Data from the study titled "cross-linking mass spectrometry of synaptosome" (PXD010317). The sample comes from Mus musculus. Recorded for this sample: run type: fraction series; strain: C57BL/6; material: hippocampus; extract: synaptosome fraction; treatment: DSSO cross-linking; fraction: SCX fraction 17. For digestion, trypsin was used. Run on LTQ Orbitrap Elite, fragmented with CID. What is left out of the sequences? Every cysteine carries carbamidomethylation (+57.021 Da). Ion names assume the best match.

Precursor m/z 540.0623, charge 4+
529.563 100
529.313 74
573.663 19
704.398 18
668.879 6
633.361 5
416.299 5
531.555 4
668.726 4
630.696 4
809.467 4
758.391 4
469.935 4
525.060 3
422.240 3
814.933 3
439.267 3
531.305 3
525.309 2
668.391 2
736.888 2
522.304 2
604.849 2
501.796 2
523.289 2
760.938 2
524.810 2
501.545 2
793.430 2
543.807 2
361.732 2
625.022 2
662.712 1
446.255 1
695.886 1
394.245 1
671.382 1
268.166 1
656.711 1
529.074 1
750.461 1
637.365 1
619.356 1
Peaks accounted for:
m/z 416.299: y(3) +LRK
m/z 604.849: y(10)++
m/z 633.361: y(11)++ +G
m/z 668.879: y(12)++ +A
m/z 446.255: y(12)+++
m/z 704.398: y(13)++ +A
m/z 469.935: y(13)+++
m/z 760.938: y(14)++ +I
m/z 809.467: y(15)++ +P
m/z 573.663: y(16)+++ +T
m/z 439.267: b(4)
m/z 637.365: b(6) +TP
m/z 543.807: b(11)++
m/z 758.391: b(15)++
m/z 814.933: b(16)++ +L
m/z 695.886: y(13)-NH3++
m/z 422.240: b(4)-NH3
m/z 522.304: b(5)-H2O
m/z 523.289: b(5)-NH3
m/z 619.356: b(6)-H2O
Assignment: (carb)-GPLKTPIAAGHPSMNLLLRK (0.80); else GPLK(carb)TPIAAGHPSMNLLLRK (0.10)
Taxon: Mus musculus
Observed mass: 2156.220 Da